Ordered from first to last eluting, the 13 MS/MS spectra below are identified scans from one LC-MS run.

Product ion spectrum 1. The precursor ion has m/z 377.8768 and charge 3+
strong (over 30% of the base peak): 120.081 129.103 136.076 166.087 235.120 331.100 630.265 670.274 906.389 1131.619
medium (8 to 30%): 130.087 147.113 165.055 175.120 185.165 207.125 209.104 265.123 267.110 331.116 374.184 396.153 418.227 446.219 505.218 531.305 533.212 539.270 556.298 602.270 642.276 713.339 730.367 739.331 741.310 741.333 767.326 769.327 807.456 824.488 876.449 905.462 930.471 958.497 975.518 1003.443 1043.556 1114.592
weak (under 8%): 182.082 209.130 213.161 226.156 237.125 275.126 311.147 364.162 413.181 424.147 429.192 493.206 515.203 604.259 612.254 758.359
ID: RVCSIQRNR
How sure: fairly high
Ion assignments: 175.120 y1 | 876.449 y7 | 975.518 y8 | 446.219 b4 | 556.298 y4-NH3 | 958.497 y8-NH3 | 429.192 b4-NH3 | 1131.619 precursor
Apparently also in the isolation window: KPHEEHHAF (3+), giving 166.087 y1 | 226.156 b2 | 237.125 y2 | 374.184 y3 | 758.359 b6 | 769.327 y6 | 906.389 y7 | 1003.443 y8

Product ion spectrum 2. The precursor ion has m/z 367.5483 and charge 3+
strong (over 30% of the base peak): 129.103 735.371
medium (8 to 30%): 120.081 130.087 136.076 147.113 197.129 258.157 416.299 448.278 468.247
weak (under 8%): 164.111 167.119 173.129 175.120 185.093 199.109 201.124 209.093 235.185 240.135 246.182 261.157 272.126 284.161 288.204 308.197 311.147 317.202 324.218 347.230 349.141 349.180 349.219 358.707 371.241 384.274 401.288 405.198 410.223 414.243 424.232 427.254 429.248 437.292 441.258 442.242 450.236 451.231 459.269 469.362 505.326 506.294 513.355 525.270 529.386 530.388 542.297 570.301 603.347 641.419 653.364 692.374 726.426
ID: (-17.03)-QLKDGKTTVK
How sure: high
Ion assignments: 147.113 y1 | 246.182 y2 | 347.230 y3 | 448.278 y4 | 317.202 y6²⁺ | 468.247 b4 | 525.270 b5 | 653.364 b6 | 129.103 y1-H2O | 130.087 y1-NH3 | 308.197 y6-H2O²⁺ | 450.236 b4-H2O | 197.129 a2 | 429.248 int KDGK

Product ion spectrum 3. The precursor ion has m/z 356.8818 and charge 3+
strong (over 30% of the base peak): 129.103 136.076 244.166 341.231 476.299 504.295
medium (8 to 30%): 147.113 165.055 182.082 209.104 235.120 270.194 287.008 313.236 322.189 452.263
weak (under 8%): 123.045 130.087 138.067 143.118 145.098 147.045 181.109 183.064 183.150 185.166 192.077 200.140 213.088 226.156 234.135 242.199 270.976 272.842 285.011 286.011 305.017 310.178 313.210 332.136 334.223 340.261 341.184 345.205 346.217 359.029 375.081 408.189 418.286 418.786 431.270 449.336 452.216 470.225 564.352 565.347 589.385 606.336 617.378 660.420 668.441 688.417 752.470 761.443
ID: RLAYIAHPK
How sure: high
Ion assignments: 147.113 y1 | 244.166 y2 | 452.263 y4 | 565.347 y5 | 270.194 b2 | 341.231 b3 | 504.295 b4 | 617.378 b5 | 688.417 b6 | 129.103 y1-H2O | 130.087 y1-NH3 | 226.156 y2-H2O | 242.199 a2 | 313.236 a3 | 476.299 a4 | 589.385 a5 | 660.420 a6 | 181.109 int AH-CO | 209.104 int AH | 235.120 int HP | 322.189 int IAH | 136.076 immonium Y

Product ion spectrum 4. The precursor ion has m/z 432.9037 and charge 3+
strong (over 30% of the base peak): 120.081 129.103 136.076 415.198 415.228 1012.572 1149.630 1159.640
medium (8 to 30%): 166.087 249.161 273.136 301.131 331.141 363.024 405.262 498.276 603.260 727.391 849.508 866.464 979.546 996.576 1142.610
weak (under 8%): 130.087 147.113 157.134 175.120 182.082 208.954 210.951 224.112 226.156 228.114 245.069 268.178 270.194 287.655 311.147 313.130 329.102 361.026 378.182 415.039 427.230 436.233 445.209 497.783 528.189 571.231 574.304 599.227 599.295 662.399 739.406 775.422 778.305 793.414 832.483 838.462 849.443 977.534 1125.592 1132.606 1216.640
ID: HYIRKYNRF
How sure: high
Ion assignments: 166.087 y1 | 436.233 y3 | 599.295 y4 | 727.391 y5 | 996.576 y7 | 1159.640 y8 | 301.131 b2 | 866.464 y6-NH3 | 979.546 y7-NH3 | 1142.610 y8-NH3 | 273.136 a2 | 427.230 precursor-NH3³⁺ | 120.081 immonium F | 136.076 immonium Y

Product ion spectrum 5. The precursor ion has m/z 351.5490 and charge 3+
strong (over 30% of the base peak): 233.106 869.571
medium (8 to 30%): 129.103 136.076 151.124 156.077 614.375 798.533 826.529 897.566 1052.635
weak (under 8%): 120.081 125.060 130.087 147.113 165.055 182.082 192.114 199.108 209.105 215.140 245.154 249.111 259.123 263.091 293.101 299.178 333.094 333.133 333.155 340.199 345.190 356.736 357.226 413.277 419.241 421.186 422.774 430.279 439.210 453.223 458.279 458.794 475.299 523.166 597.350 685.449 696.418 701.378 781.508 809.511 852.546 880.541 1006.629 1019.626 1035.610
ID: RTSLRVIAH
How sure: high
Ion assignments: 156.077 y1 | 340.199 y3 | 345.190 b3 | 614.375 b5 | 357.226 b6²⁺ | 826.529 b7 | 897.566 b8 | 209.105 y2-H2O | 597.350 b5-NH3 | 299.178 b5-NH3²⁺ | 696.418 b6-NH3 | 880.541 b8-NH3 | 798.533 a7 | 869.571 a8 | 1052.635 precursor

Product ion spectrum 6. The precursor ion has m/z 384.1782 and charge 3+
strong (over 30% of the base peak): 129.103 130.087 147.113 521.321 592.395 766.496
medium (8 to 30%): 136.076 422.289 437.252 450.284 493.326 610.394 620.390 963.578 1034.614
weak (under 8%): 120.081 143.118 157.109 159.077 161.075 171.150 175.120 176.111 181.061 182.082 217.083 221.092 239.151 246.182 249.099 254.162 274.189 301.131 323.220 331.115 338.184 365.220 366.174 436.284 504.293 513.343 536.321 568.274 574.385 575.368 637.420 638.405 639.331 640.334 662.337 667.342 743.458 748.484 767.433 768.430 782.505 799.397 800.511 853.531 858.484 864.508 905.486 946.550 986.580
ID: GMYHGDLTEK
How sure: fairly high
Ion assignments: 147.113 y1 | 662.337 y6 | 799.397 y7 | 129.103 y1-H2O | 130.087 y1-NH3 | 161.075 a2 | 136.076 immonium Y

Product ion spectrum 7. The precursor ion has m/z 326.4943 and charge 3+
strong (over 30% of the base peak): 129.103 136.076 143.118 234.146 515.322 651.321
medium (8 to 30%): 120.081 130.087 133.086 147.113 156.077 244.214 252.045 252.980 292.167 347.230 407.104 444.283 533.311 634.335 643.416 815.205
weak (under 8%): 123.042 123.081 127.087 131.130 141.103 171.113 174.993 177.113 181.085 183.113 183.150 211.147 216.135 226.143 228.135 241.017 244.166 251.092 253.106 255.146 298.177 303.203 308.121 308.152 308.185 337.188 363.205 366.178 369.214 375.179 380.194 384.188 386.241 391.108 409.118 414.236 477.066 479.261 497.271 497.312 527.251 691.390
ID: DEVHIEVH
How sure: fairly high
Ion assignments: 156.077 y1 | 255.146 y2 | 384.188 y3 | 497.271 y4 | 634.335 y5 | 366.178 y3-H2O | 479.261 y4-H2O
Apparently also in the isolation window: GLYKAPLSK (3+), giving 147.113 y1 | 171.113 b2 | 234.146 y2 | 347.230 y3 | 444.283 y4 | 515.322 y5 | 533.311 b5 | 643.416 y6

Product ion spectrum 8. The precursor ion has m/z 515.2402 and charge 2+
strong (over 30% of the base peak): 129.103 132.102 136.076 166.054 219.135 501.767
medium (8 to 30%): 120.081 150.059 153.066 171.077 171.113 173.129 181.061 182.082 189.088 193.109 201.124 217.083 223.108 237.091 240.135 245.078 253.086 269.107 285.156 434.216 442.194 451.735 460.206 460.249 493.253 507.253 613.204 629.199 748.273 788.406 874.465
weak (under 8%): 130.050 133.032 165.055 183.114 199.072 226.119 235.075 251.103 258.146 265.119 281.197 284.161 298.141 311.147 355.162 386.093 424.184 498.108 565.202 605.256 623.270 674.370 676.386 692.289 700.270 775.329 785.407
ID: DEKSYSTSL
How sure: high
Ion assignments: 132.102 y1 | 219.135 y2 | 785.407 y7 | 245.078 b2 | 460.206 b4 | 623.270 b5 | 201.124 y2-H2O | 355.162 b3-H2O | 442.194 b4-H2O | 605.256 b5-H2O | 692.289 b6-H2O | 217.083 a2 | 136.076 immonium Y

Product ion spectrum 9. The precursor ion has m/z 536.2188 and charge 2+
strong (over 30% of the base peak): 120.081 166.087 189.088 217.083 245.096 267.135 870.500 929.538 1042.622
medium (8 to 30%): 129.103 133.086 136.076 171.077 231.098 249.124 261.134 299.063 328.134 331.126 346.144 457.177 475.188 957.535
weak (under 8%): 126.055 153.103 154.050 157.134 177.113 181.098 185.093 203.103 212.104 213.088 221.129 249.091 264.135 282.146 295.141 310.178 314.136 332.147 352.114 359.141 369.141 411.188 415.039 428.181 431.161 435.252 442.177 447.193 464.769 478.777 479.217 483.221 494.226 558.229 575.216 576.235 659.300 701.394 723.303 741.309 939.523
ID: SENPM(+15.99)TETF
How sure: high
Ion assignments: 166.087 y1 | 267.135 y2 | 741.309 y6 | 217.083 b2 | 331.126 b3 | 428.181 b4 | 575.216 b5 | 249.124 y2-H2O | 479.217 y4-H2O | 723.303 y6-H2O | 189.088 a2 | 203.103 int TE-CO | 212.104 int NP | 213.088 int TE-H2O | 231.098 int TE | 245.096 int PM(+15.99) | 249.091 int M(+15.99)T | 314.136 int TET-H2O | 328.134 int PM(+15.99)T-H2O | 332.147 int TET | 346.144 int PM(+15.99)T | 359.141 int NPM(+15.99) | 475.188 int PM(+15.99)TE | 576.235 int PM(+15.99)TET | 120.081 immonium F

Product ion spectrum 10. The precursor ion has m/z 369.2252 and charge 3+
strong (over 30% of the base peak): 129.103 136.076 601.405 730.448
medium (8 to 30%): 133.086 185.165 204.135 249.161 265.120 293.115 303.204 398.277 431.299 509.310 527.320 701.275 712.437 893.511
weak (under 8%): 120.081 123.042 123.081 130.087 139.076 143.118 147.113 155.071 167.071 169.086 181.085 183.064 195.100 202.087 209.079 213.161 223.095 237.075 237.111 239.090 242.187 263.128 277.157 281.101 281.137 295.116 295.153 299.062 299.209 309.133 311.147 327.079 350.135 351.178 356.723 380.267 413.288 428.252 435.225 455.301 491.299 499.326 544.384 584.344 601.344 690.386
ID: VLYEGIKVGK
How sure: high
Ion assignments: 147.113 y1 | 204.135 y2 | 303.204 y3 | 431.299 y4 | 544.384 y5 | 601.405 y6 | 730.448 y7 | 893.511 y8 | 213.161 b2 | 129.103 y1-H2O | 130.087 y1-NH3 | 413.288 y4-H2O | 712.437 y7-H2O | 356.723 y7-H2O²⁺ | 185.165 a2 | 242.187 int IK | 249.161 int LY-CO | 265.120 int YE-CO | 277.157 int LY | 293.115 int YE | 299.209 int GIK | 350.135 int YEG | 398.277 int GIKV | 428.252 int EGIK | 136.076 immonium Y

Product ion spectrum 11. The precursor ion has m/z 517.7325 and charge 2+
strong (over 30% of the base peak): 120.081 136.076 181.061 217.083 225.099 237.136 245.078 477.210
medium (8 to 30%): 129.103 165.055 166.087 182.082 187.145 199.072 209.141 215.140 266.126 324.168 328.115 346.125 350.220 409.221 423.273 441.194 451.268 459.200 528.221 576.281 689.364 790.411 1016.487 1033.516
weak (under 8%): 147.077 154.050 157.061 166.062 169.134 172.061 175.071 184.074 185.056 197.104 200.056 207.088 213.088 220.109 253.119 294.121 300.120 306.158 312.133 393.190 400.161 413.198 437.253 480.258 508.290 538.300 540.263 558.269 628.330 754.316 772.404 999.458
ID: GAHFDPEVY
How sure: high
Ion assignments: 182.082 y1 | 266.126 b3 | 413.198 b4 | 528.221 b5 | 754.316 b7 | 120.081 immonium F | 136.076 immonium Y
Apparently also in the isolation window: DETLVHSSF (2+), giving 166.087 y1 | 245.078 b2 | 253.119 y2 | 346.125 b3 | 477.210 y4 | 576.281 y5 | 689.364 y6 | 790.411 y7

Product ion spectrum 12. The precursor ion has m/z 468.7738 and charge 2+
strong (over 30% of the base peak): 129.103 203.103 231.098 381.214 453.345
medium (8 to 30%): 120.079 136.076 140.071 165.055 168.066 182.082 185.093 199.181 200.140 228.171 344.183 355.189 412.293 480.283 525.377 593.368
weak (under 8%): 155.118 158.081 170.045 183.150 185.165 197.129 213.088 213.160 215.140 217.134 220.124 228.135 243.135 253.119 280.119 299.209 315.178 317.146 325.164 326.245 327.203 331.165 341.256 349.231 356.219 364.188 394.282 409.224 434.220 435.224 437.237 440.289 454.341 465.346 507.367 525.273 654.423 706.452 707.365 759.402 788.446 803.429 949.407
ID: TELLVKAY
How sure: high
Ion assignments: 182.082 y1 | 253.119 y2 | 381.214 y3 | 480.283 y4 | 593.368 y5 | 706.452 y6 | 231.098 b2 | 344.183 b3 | 364.188 y3-NH3 | 213.088 b2-H2O | 203.103 a2 | 185.165 int LV-CO | 200.140 int KA | 213.160 int LV | 215.140 int EL-CO | 228.171 int VK | 243.135 int EL | 299.209 int VKA | 326.245 int LLV | 341.256 int LVK | 356.219 int ELL | 412.293 int LVKA | 454.341 int LLVK | 136.076 immonium Y

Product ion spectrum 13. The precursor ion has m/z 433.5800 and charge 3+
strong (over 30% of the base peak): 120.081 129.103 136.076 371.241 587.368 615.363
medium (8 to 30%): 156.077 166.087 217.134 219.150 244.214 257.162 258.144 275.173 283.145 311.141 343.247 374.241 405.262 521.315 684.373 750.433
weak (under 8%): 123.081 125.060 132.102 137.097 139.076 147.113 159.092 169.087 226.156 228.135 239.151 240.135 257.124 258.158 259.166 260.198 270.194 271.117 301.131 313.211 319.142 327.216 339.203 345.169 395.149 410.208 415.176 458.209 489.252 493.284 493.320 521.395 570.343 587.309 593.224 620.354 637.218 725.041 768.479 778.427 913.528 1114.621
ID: RTLPFYFVQK
How sure: high
Ion assignments: 147.113 y1 | 275.173 y2 | 374.241 y3 | 521.315 y4 | 684.373 y5 | 258.158 b2 | 371.241 b3 | 615.363 b5 | 778.427 b6 | 129.103 y1-H2O | 257.162 y2-H2O | 258.144 y2-NH3 | 343.247 a3 | 587.368 a5 | 750.433 a6 | 228.135 int VQ | 283.145 int FY-CO | 311.141 int FY | 410.208 int YFV | 458.209 int FYF | 120.081 immonium F | 136.076 immonium Y

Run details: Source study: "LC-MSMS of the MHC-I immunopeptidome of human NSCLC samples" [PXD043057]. Source species: Homo sapiens. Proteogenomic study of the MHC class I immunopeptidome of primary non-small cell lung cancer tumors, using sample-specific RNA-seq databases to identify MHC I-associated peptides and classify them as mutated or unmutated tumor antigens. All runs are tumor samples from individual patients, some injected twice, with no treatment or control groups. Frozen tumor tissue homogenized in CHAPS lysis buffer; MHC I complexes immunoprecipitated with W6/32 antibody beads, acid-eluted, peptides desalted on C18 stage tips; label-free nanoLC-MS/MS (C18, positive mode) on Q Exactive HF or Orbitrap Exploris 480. Sample conditions: material: lung tumor tissue; clinical group: non-small cell lung carcinoma; extract: MHC class I immunoprecipitation (W6/32), eluted peptides. A protease was not used on the sample before the peptides were measured.